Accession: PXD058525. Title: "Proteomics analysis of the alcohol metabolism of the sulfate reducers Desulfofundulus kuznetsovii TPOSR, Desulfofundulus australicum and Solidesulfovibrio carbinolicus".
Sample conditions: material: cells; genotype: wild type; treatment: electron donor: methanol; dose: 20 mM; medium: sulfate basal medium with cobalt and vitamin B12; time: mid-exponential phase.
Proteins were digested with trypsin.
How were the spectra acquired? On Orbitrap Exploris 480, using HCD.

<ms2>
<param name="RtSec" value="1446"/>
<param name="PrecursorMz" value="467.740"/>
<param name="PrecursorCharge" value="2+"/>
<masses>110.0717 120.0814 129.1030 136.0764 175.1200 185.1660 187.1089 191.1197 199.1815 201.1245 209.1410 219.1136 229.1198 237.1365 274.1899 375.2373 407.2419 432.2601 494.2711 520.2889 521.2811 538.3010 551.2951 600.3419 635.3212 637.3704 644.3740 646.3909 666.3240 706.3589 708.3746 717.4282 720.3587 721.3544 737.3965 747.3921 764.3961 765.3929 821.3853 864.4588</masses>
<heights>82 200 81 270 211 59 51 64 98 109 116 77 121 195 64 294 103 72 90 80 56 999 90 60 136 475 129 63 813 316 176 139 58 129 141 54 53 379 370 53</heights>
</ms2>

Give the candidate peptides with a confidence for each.
#1 IDASEMLR (prob. 98%)

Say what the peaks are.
[(175.1200, "y1"), (201.1245, "a2"), (229.1198, "b2"), (635.3212, "y5"), (706.3589, "y6"), (821.3853, "y7")]
Looks chimeric with: HVGLSGDVVYTVR/3 at m/z 467.92, with b2 237.1365, y2 274.1899, y3 375.2373, b4 407.2419, b5 494.2711, y4 538.3010, b6 551.2951, y5 637.3704, b7 666.3240, b8 765.3929, b9 864.4588